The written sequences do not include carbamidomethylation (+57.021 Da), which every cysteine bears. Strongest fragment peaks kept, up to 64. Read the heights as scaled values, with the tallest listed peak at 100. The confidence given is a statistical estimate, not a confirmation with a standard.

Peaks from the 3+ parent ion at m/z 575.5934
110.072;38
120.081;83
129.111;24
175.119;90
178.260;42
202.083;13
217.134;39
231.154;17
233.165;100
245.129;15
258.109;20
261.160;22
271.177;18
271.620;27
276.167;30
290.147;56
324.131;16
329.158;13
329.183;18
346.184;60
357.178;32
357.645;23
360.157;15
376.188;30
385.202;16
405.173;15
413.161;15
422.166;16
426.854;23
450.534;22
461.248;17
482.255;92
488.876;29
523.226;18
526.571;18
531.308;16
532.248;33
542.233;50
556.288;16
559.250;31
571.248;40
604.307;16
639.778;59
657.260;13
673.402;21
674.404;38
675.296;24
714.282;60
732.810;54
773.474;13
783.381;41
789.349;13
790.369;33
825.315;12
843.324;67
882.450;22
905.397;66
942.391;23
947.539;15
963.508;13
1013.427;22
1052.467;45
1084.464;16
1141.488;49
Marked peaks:
m/z 175.119: y1 +R
m/z 290.147: y2 +D
m/z 405.173: y3 +D
m/z 542.233: y4 +H
m/z 271.620: y4^2+
m/z 657.260: y5 +D
m/z 714.282: y6 +G
m/z 357.645: y6^2+
m/z 843.324: y7 +E
m/z 422.166: y7^2+
m/z 942.391: y8 +V
m/z 1013.427: y9 +A
m/z 1084.464: y10 +A
m/z 1141.488: y11 +G
m/z 571.248: y11^2+
m/z 639.778: y12^2+ +H
m/z 675.296: y13^2+ +A
m/z 450.534: y13^3+
m/z 732.810: y14^2+ +D
m/z 488.876: y14^3+
m/z 789.349: y15^2+ +L
m/z 526.571: y15^3+
m/z 261.160: b2 +FL
m/z 376.188: b3 +D
m/z 783.381: b8
m/z 882.450: b9 +V
m/z 825.315: y7-H2O
m/z 413.161: y7-H2O^2+
m/z 233.165: a2
m/z 324.131: int. DAH
m/z 357.178: int. AVEG
m/z 110.072: imm. H
m/z 120.081: imm. F
Candidates, best first:
1. FLDAHGAAVEGDHDDR (prob. 99%)
Calculated monoisotopic mass: 1723.7550 Da; Precursor mass error: +1.9 ppm; Cleavages seen: 15 of 15; Protein: Transcriptional regulator protein, AsnC/GntR family (RHE_PA00021, Q2K2B1); Order not shown by the fragments: none

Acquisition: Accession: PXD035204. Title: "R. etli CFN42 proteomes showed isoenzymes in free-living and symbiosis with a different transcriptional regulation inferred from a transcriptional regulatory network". Sample organism: Rhizobium etli CFN 42. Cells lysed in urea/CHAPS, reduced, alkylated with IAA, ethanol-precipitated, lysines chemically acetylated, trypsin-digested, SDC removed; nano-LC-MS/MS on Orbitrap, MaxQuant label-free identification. Peptides were generated by digestion with trypsin. Instrument: LTQ (fragmentation by HCD).